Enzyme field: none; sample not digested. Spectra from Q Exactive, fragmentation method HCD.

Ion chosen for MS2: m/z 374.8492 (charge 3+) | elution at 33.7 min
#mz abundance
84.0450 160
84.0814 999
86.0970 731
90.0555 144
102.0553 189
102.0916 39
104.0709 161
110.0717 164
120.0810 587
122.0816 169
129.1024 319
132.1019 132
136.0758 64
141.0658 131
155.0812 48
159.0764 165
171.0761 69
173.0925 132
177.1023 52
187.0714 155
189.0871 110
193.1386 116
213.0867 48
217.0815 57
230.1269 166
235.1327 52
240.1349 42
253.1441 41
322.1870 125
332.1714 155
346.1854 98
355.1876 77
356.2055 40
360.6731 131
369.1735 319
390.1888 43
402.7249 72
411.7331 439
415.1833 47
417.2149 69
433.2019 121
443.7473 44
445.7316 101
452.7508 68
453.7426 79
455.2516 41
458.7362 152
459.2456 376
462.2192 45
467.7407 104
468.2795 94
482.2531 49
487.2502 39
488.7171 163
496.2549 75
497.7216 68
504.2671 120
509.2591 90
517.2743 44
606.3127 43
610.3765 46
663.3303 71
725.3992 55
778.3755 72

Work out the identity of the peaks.
84.08 (immonium K-NH3), 120.08 (immonium F), 459.25 (y3), 369.17 (prec-NH3+++), 102.06 (immonium E), 230.13 (y3++), 110.07 (immonium H), 488.72 (y8-H2O++), 84.05 (immonium E-H2O), 332.17 (y5++), 173.09 (b3++), 322.19 (y2), 433.20 (y7++), 663.33 (y5), 497.72 (y8++), 606.31 (y4), 240.13 (b2-H2O)

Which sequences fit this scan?
KESDGFHRF - 0.99

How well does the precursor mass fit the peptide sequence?
The calculated m/z equals 374.8491; accordingly, the error equals +0.3 ppm.